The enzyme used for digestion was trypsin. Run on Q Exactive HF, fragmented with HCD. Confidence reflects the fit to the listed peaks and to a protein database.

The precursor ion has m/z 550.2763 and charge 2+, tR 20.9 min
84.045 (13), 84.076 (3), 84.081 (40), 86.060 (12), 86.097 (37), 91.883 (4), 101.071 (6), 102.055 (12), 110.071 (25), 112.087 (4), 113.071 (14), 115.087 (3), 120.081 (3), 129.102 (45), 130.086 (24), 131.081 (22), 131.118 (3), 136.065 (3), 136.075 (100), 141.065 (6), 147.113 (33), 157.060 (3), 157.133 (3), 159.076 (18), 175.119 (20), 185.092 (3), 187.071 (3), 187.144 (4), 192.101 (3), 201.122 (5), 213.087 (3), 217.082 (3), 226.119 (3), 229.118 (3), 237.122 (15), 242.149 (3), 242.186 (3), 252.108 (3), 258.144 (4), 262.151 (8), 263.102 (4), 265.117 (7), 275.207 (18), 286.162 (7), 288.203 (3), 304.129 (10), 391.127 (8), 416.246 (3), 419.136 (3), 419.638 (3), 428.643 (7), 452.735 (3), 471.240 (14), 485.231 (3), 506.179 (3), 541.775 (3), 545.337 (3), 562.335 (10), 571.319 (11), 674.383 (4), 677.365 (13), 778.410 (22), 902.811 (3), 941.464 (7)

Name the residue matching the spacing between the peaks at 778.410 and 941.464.
Delta = 163.054; match: tyrosine (Y) (residue mass 163.063).

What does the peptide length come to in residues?
Residues: 10.

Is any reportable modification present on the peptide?
No.

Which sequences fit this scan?
#1 GTYTDCAIKK (prob. 99%)

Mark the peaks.
136.08 = imm(Y), 129.10 = y1-H2O, 84.08 = imm(K-NH3), 86.10 = imm(L/I), 147.11 = y1, 130.09 = y1-NH3, 778.41 = y7, 131.08 = a2, 275.21 = y2, 159.08 = b2, 237.12 = internal-TY-CO, 471.24 = y8++, 677.37 = y6, 304.13 = b3-H2O, 562.34 = y5, 391.13 = internal-TDCA, 941.46 = y8, 265.12 = internal-TY, 141.07 = b2-H2O, 242.19 = internal-IK, 217.08 = internal-TD

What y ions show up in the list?
y1, y2, y5, y6, y7 and y8.

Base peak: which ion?
The signal at m/z 136.075 is annotated imm(Y): the immonium ion of tyrosine.